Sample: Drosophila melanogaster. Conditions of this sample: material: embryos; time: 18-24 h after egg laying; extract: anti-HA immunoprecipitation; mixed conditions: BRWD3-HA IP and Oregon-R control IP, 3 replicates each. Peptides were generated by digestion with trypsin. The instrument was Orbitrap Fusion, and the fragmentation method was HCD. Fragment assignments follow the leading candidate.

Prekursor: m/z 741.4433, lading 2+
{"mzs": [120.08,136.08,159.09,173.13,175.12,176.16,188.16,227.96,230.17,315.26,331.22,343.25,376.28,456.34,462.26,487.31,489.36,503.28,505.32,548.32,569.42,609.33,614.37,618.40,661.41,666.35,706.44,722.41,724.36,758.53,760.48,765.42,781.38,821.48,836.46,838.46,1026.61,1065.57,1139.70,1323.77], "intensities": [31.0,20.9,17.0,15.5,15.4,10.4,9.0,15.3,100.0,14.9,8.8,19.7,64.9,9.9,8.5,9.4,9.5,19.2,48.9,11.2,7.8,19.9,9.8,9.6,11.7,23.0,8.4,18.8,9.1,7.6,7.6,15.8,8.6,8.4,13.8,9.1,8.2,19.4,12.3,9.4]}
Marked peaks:
| m/z | ion |
|---|---|
| 120.08 | Imm-F |
| 230.17 | intact tag |
| 331.22 | b1+ |
| 376.28 | y1+ |
| 462.26 | b2+ |
| 548.32 | y3+ |
| 609.33 | b3+ |
| 661.41 | y4+ |
| 722.41 | b4+ |
| 760.48 | y5+ |
| 821.48 | b5+ |
Peptide call: [+229.1629]-TMFIVIGDK[+229.1629], 0.99
Modified residues: a TMT 6/10/11-plex tag on the N-terminus and a TMT 6/10/11-plex tag on K9; Elemental formula: C63[13C]8H118N12[15N]2O17S; Precursor mass error: -0.6 ppm; Explained intensity: 42%; Bond coverage: 7 of 8; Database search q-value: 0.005; Species: Drosophila melanogaster; Precursor neutral mass: 1480.872 Da; Residues the ladder does not order: G7-D8